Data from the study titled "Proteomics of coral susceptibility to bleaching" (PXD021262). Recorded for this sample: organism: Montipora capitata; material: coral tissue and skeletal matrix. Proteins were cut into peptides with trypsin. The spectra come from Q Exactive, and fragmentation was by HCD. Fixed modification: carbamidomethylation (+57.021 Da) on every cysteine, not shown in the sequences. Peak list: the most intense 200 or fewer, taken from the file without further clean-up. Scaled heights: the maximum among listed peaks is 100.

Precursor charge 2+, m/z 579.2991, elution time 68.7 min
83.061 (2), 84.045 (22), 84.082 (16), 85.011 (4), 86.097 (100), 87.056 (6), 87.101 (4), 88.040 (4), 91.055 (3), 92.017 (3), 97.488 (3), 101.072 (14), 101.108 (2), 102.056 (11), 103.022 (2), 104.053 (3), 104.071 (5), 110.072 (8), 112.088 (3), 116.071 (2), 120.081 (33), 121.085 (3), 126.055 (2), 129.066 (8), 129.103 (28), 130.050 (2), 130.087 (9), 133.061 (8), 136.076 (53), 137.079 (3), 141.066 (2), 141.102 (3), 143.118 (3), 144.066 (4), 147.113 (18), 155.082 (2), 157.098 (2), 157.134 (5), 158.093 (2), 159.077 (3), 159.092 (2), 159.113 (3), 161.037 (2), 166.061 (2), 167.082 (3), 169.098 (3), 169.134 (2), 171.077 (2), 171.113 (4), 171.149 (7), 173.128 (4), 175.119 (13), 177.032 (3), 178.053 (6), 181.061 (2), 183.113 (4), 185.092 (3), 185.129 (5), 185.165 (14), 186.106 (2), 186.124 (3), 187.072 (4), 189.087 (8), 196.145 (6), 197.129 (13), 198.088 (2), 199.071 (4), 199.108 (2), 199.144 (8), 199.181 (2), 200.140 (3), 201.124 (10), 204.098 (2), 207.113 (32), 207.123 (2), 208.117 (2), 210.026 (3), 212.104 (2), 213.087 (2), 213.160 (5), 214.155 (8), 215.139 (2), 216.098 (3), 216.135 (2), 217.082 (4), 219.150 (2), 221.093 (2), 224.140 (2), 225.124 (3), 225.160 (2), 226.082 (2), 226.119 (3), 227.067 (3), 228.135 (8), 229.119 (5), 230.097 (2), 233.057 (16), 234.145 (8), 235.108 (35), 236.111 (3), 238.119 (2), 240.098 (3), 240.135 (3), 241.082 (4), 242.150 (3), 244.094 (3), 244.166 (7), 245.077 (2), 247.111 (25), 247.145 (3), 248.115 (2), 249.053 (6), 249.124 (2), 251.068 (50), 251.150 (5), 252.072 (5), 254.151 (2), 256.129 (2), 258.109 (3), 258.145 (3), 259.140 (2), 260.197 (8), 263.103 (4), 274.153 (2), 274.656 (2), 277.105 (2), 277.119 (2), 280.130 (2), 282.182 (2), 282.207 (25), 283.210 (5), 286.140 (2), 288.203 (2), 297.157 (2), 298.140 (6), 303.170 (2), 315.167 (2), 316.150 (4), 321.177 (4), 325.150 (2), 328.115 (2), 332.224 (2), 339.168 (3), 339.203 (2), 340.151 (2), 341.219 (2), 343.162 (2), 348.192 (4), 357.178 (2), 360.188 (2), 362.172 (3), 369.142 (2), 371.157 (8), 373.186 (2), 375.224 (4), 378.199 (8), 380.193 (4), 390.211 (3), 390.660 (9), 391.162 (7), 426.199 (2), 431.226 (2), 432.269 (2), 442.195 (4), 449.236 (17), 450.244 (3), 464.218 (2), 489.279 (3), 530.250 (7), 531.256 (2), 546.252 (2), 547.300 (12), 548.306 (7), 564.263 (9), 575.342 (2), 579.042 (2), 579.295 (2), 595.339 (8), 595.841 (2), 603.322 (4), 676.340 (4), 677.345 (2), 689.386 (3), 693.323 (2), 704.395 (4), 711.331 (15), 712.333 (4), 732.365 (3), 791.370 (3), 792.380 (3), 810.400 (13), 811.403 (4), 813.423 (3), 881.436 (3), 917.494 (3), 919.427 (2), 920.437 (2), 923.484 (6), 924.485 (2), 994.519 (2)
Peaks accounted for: 147.113 y1 +K | 234.145 y2 +S | 321.177 y3 +S | 378.199 y4 +G | 449.236 y5 +A | 225.124 y5 2+ | 564.263 y6 +D | 711.331 y7 +F | 810.400 y8 +V | 923.484 y9 +I | 994.519 y10 +A | 235.108 b2 +YA | 348.192 b3 +I | 129.103 y1-H2O | 130.087 y1-NH3 | 216.135 y2-H2O | 303.170 y3-H2O | 360.188 y4-H2O | 431.226 y5-H2O | 546.252 y6-H2O | 693.323 y7-H2O | 207.113 a2 | 579.295 p 2+ | 198.088 internal AGS-H2O | 216.098 internal AGS | 244.094 internal DAG | 362.172 internal VFD | 391.162 internal FDAG | 84.082 immonium K-NH3 | 86.097 immonium L/I | 88.040 immonium D | 101.108 immonium K | 120.081 immonium F | 136.076 immonium Y | 87.101 immonium L/I isotope | 121.085 immonium F isotope | 137.079 immonium Y isotope | 208.117 a2 isotope | 236.111 b2 isotope | 450.244 y5 isotope | 712.333 y7 isotope | 811.403 y8 isotope | 924.485 y9 isotope
Possible sequences:
* YAIVFDAGSSK (prob. 0.99)
Mods: none | Precursor mass error: +6.2 ppm | Share of listed intensity explained: 40% | Backbone bonds with an ion: 10 of 10 | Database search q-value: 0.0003 | Order taken from the database: none